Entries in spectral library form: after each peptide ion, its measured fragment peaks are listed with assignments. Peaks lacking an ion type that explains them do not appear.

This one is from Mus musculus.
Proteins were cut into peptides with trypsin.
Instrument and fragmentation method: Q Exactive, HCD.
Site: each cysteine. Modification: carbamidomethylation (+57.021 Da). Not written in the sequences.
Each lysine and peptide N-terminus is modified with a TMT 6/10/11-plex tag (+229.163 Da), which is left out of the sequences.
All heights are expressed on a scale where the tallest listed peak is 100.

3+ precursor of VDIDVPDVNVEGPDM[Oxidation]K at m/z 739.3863
155.081 : 5 internal-GP
185.092 : 8 internal-PD-CO
186.124 : 9 internal-VN-CO
213.087 : 51 internal-PD
214.118 : 9 internal-VN
230.170 : 48 tag ion
270.108 : 5 internal-GPD
301.243 : 6 a1
312.155 : 12 internal-DVP
329.238 : 8 b1
336.199 : 5 y4-CH4SO++
364.711 : 4 y5-CH4SO++
368.199 : 17 y4++
376.275 : 29 y1
396.709 : 13 y5++
426.198 : 20 internal-PDVN
444.265 : 18 b2
459.312 : 27 y2-CH4SO
523.311 : 14 y2
525.266 : 3 internal-PDVNV
557.350 : 5 b3
574.339 : 9 y3-CH4SO
638.337 : 10 y3
671.392 : 14 y4-CH4SO
672.376 : 100 b4
728.412 : 28 y5-CH4SO
735.390 : 7 y4
743.449 : 8 a5
771.444 : 75 b5
792.411 : 15 y5
857.455 : 14 y6-CH4SO
903.441 : 3 y6-H2O
921.452 : 7 y6
956.524 : 3 y7-CH4SO
983.523 : 37 b7
1082.593 : 5 b8
1196.634 : 7 b9
Certainty: 99%

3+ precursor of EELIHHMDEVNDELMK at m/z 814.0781
102.055 : 13 immonium E
110.071 : 100 immonium H
230.077 : 7 internal-ND
230.170 : 60 tag ion
269.106 : 6 internal-HM
331.217 : 5 a1
376.275 : 27 y1
384.133 : 7 internal-HMD
426.245 : 8 b5++
488.255 : 13 b2
494.774 : 14 b6++
507.316 : 19 y2
560.293 : 5 b7++
573.344 : 5 a3
601.339 : 28 b3
617.807 : 21 b8++
620.400 : 10 y3
682.328 : 13 b9++
714.422 : 42 b4
749.442 : 12 y4
823.487 : 9 a5
846.395 : 5 b12++
851.481 : 37 b5
864.472 : 6 y5
978.512 : 12 y6
1077.582 : 5 y7
1321.648 : 7 y9
1452.686 : 6 y10
Certainty: 99%

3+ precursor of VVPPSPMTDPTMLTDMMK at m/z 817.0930
104.053 : 13 immonium M
167.081 : 3 internal-PS-H2O
171.112 : 16 internal-PT-CO
181.097 : 29 internal-PT-H2O
185.092 : 4 internal-PS
199.107 : 19 internal-PT
201.105 : 13 internal-PM-CO
217.081 : 4 internal-TD
229.100 : 13 internal-PM
230.170 : 46 tag ion
233.095 : 4 internal-MT
264.133 : 4 internal-PPS-H2O
282.144 : 9 internal-PPS
296.123 : 10 internal-TDP-H2O
301.243 : 13 a1
312.137 : 18 internal-PMT-H2O
314.134 : 6 internal-TDP
329.238 : 42 b1
330.147 : 14 internal-PMT
348.121 : 3 internal-MTD
376.275 : 55 y1
400.311 : 8 a2
428.306 : 100 b2
445.174 : 23 internal-PMTD
507.315 : 32 y2
510.237 : 5 internal-PPSPM
525.358 : 5 b3
638.355 : 32 y3
681.448 : 5 a5
691.432 : 20 b5-H2O
709.443 : 43 b5
753.381 : 20 y4
854.429 : 30 y5
937.535 : 7 b7
967.513 : 13 y6
1038.583 : 5 b8
1098.554 : 4 y7
1153.610 : 14 b9
1296.653 : 5 y9
Certainty: 99%